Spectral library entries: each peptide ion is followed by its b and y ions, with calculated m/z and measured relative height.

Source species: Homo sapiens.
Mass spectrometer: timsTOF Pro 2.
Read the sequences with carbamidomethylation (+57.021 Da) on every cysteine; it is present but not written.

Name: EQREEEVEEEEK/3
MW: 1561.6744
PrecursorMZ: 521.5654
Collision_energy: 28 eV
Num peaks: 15
276.155 66 y2
332.145 31 y5^2+
405.198 54 y3
414.210 43 b3
515.228 40 b8^2+
534.241 64 y4
543.252 19 b4
653.294 38 y10^2+
663.283 100 y5
672.295 51 b5
708.792 28 b11^2+
717.323 20 y11^2+
762.352 22 y6
801.337 34 b6
900.406 18 b7

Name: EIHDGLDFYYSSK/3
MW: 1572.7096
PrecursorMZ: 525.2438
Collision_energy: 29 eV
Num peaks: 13
234.145 25 y2
321.177 33 y3
380.193 31 b3
390.680 60 b7^2+
484.240 95 y4
495.220 28 b4
552.241 29 b5
647.304 100 y5
665.325 41 b6
780.352 36 b7
794.372 17 y6
909.399 16 y7
927.421 10 b8

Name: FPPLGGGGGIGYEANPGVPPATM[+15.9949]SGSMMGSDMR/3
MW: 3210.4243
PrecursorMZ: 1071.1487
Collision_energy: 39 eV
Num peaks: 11
455.265 17 b4
565.240 15 y5
696.280 17 y6
740.373 14 b9
786.320 100 y15^2+
835.854 16 y16^2+
853.457 34 b10
912.891 49 y18^2+
1073.542 16 b12
1202.584 15 b13
1387.664 7 b15

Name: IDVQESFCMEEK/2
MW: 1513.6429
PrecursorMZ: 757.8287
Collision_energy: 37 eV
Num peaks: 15
229.118 75 b2
276.155 22 y2
328.187 28 b3
405.198 22 y3
456.245 42 b4
536.238 44 y4
585.288 58 b5
672.320 21 b6
696.269 100 y5
819.388 25 b7
843.338 31 y6
930.370 22 y7
1059.412 45 y8
1187.471 11 y9
1286.539 23 y10

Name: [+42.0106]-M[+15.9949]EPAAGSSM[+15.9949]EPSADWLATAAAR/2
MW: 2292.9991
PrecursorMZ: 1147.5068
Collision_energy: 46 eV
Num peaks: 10
388.230 47 y4
487.186 100 b4
489.278 49 y5
558.223 56 b5
560.315 75 y6
673.399 42 y7
702.276 51 b7
859.478 67 y8
1045.542 18 y10
1229.627 40 y12

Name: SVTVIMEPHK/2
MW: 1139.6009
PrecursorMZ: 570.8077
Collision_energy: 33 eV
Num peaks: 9
284.172 100 y2
288.155 74 b3
381.224 100 y3
387.224 37 b4
510.267 25 y4
641.308 80 y5
754.392 76 y6
853.460 47 y7
954.508 23 y8

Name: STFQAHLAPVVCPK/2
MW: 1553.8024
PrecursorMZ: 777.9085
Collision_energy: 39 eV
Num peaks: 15
244.166 87 y2
404.196 79 y3
464.214 60 b4
503.265 54 y4
535.251 71 b5
602.333 69 y5
672.310 56 b6
699.386 100 y6
770.423 76 y7
785.394 55 b7
856.431 88 b8
883.507 13 y8
1020.566 40 y9
1052.552 33 b10
1311.651 14 b12

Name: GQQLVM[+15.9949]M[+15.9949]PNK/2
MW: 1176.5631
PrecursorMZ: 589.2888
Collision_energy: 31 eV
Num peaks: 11
261.156 48 y2
314.146 42 b3
358.208 59 y3
427.230 33 b4
505.244 10 y4
526.298 41 b5
652.279 37 y5
673.334 23 b6
751.348 100 y6
864.432 27 y7
992.490 12 y8

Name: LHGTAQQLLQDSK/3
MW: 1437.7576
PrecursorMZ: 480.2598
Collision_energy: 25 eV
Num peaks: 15
234.145 16 y2
308.172 8 b3
349.172 21 y3
368.690 39 b7^2+
409.219 15 b4
477.230 32 y4
480.257 54 b5
480.261 35 y8^2+
481.775 8 b9^2+
590.314 100 y5
608.315 30 b6
703.398 32 y6
736.374 43 b7
831.457 7 y7
849.458 32 b8

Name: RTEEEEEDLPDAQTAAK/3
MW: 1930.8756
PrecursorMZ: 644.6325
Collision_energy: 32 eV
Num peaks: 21
289.187 26 y3
387.199 29 b3
387.667 15 b6^2+
390.235 30 y4
401.209 83 y8^2+
452.188 43 b7^2+
457.751 33 y9^2+
509.702 59 b8^2+
516.241 46 b4
518.293 30 y5
566.244 30 b9^2+
589.330 25 y6
645.284 57 b5
704.357 39 y7
774.326 49 b6
801.410 100 y8
893.392 16 b16^2+
903.369 7 b7
914.494 17 y9
1018.396 42 b8
1131.480 17 b9

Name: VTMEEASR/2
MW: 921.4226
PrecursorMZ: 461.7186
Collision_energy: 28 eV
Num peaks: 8
201.123 21 b2
262.151 16 y2
333.188 24 y3
461.206 29 b4
462.231 78 y4
591.273 74 y5
722.314 100 y6
823.361 55 y7